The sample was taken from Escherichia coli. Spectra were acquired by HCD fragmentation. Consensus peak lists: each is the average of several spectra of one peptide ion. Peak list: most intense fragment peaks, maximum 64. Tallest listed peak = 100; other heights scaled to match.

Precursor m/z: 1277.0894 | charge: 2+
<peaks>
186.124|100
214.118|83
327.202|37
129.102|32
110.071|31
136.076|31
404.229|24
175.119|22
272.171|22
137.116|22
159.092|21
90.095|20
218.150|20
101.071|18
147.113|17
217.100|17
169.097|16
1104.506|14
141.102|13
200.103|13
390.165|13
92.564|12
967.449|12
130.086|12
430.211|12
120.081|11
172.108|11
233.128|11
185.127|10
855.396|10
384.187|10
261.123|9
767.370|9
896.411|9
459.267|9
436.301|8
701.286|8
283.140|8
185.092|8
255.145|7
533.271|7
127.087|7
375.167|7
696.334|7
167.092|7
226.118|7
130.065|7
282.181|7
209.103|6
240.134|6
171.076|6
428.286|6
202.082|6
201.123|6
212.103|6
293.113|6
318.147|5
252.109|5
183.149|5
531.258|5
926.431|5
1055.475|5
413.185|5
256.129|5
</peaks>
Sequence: NVLCTSNPYESQLHAEAYEWAK
Certainty: 99%
Other contenders: none in contention
Formula: C113H165N29O37S; Monoisotopic mass: 2552.1642 Da; Backbone bonds with an ion: 13 of 21; Organism: Escherichia coli; Residues the ladder does not order: N1-V2, S6-L13
Fragment matches: 186.124 -> a2, 214.118 -> b2, 327.202 -> b3, 129.102 -> y1-H2O, 110.071 -> imm H, 136.076 -> imm Y, 404.229 -> y3, 159.092 -> imm W, 218.150 -> y2, 101.071 -> imm Q, 147.113 -> y1, 217.100 -> internal-LC, 1104.506 -> y9, 390.165 -> internal-PYE, 967.449 -> y8, 130.086 -> y1-NH3, 430.211 -> b4, 233.128 -> internal-PY-CO, 261.123 -> internal-PY, 767.370 -> y6, 896.411 -> y7, 533.271 -> y4, 375.167 -> internal-NPY, 696.334 -> y5, 209.103 -> internal-HA, 202.082 -> internal-SN, 201.123 -> y2-NH3, 212.103 -> internal-NP, 293.113 -> internal-YE, 318.147 -> internal-LCT, 531.258 -> b5, 413.185 -> b4-NH3